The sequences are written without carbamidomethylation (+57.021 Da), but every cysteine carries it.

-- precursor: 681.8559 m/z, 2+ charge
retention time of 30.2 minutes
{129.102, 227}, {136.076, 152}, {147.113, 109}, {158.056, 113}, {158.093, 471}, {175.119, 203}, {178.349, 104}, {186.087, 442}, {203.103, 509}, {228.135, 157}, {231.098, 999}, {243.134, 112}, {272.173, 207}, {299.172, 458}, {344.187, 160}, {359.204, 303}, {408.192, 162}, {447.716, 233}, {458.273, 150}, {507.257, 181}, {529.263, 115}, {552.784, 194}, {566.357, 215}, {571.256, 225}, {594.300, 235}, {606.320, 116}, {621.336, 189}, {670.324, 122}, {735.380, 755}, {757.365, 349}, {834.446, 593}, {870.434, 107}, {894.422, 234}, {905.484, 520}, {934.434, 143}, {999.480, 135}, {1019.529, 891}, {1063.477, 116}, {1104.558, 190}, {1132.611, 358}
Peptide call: TEINAVNYVSPR
Conf.: secure, 99%
Mods: none
Calculated monoisotopic mass: 1361.6939 Da
Bonds covered: 10 of 11
From protein: Photosystem II CP43 reaction center protein (psbC, P56778)
Order not shown by the fragments: T1-E2
Marked peaks: immonium Y 136.08; y(1)-NH3 158.09; y(1) 175.12; NA internal 186.09; a(2) 203.10; IN internal 228.14; b(2) 231.10; EI internal 243.13; y(2) 272.17; INA internal 299.17; y(3) 359.20; y(4) 458.27; b(5) 529.26; y(5) 621.34; y(6) 735.38; y(7) 834.45; y(8) 905.48; y(9) 1019.53; y(10) 1132.61

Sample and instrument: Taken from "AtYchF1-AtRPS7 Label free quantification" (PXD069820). Organism(s): Arabidopsis thaliana. enzyme=trypsin. Mass spectrometer Orbitrap Fusion Lumos, fragmentation HCD.